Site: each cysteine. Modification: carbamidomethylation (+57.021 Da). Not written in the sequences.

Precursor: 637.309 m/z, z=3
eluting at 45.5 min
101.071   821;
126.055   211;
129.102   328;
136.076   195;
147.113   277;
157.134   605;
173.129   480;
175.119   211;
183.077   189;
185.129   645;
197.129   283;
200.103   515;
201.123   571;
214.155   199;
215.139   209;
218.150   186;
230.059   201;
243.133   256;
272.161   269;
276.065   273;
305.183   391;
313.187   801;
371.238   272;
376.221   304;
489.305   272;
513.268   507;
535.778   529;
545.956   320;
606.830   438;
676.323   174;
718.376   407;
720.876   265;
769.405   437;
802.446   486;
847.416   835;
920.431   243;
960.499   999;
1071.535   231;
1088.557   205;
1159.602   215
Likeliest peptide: CDPPPMPTCANGLKPVR
Confidence: fairly confident
Modifications: only the fixed ones
Matched intensity: 16%
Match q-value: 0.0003
Organism: Mus musculus
Neutral mass: 1908.905 Da
Order taken from the database: C1-D2, P5-M6, P7-K14, P15-V16
Fragment assignments:
175.119 → y1
371.238 → y3
606.830 → y11++
720.876 → y13++
769.405 → y14++
513.268 → y14+++
276.065 → b2

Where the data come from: Species in the dataset: Homo sapiens and Mus musculus. Metagenome-informed metaproteomics of stool and mucosa was used to profile host, dietary and microbial proteins together in mice and humans under colonization, diet changes, antibiotic perturbation and inflammation. These runs are mouse stool samples taken at different days of an antibiotic (ampicillin) perturbation. Peptides were generated by digestion with trypsin. Fragmentation used: HCD.